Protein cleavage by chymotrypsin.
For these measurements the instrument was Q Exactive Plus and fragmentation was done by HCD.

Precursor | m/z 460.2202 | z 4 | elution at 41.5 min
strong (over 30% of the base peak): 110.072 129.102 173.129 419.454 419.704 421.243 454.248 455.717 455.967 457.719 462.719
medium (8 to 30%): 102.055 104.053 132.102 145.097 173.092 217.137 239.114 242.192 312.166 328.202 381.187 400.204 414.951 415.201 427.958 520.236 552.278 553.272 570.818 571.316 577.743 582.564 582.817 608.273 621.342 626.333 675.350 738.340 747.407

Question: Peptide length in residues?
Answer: Number of residues: 13.

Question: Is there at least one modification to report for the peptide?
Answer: No.

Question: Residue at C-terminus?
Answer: Tyrosine, symbol Y.

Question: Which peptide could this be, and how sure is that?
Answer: ERERLDDWDRERY (confident)

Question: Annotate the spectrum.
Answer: 102.055 a1, 312.166 y4^2+, 400.204 b6^2+, 415.201 b3, 427.958 y12^4+, 455.717 p-H2O^4+, 455.967 p-NH3^4+, 457.719 b7^2+, 462.719 y6^2+, 520.236 y7^2+, 577.743 y8^2+, 608.273 b9^2+, 738.340 y5